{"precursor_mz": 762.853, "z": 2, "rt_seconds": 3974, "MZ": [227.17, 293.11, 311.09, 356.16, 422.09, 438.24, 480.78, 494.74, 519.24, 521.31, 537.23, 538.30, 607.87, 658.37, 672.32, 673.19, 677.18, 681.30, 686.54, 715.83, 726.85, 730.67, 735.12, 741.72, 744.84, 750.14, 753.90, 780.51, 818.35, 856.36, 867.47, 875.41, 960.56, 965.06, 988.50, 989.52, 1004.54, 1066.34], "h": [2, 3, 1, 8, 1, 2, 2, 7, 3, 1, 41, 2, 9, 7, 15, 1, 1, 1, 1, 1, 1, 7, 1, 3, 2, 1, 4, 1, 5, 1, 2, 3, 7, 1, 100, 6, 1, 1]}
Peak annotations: 293.11 [y2-H2O], 311.09 [y2], 438.24 [b6++], 494.74 [b7++], 519.24 [y4-H2O], 521.31 [b3], 537.23 [y4], 538.30 [y4 iso1], 607.87 [b9++], 658.37 [b4], 672.32 [b10++], 753.90 [p-H2O++], 818.35 [b5], 867.47 [y7], 875.41 [b6], 960.56 [a7], 988.50 [b7], 989.52 [b7 iso1]
Assignment: [TMT6plex]-FGSHC[Carbamidomethyl]GIPEEY, probability 0.99
PTMs: a TMT 6/10/11-plex tag on the N-terminus and carbamidomethylation on C5; Theoretical neutral mass: 1523.6918 Da; Cleavages seen: 7 of 10; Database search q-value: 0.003; Source protein: Myoferlin (MYOF, Q9NZM1); Species: Homo sapiens; Precursor neutral mass: 1523.691 Da; Order taken from the database: F1-S3, P8-E9

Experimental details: The sample analysed here came from Homo sapiens. Experimental condition: fraction: 18. Enzymatic digestion was performed using trypsin. How were the spectra acquired? On Orbitrap Fusion Lumos, using CID. The fragment scans are low resolution (about ±0.5 m/z).